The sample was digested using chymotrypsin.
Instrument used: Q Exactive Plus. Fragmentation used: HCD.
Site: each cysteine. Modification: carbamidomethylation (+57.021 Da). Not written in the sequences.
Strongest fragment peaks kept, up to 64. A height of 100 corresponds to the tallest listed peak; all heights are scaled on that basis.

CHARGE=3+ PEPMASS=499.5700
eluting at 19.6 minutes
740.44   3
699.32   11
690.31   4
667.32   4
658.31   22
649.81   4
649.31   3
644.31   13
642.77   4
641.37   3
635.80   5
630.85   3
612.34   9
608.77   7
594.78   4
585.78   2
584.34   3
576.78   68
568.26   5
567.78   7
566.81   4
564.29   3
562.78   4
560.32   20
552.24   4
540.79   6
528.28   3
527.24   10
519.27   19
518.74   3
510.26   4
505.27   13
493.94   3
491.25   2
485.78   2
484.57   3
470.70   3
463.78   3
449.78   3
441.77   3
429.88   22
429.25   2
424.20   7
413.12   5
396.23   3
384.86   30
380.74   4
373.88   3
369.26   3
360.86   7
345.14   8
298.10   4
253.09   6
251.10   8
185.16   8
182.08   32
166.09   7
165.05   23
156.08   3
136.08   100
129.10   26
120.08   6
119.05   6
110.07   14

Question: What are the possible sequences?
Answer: VLRNEKCHDYY
Probability: 99%

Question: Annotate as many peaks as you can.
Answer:
imm. H	110.07
imm. Y	136.08
y1	182.08
a2	185.16
int HD	253.09
int CH	298.10
y2	345.14
b3	369.26
int CHD	413.12
b8-H2O++	510.26
b8++	519.27
b9-H2O++	567.78
b9-NH3++	568.26
b9++	576.78
b5	612.34
y9++	642.77
b10-H2O++	649.31
b10++	658.31
y10-H2O++	690.31
y10++	699.32
b6	740.44

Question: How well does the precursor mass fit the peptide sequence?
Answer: The theoretical m/z is 499.5699, which gives an error of +0.2 ppm.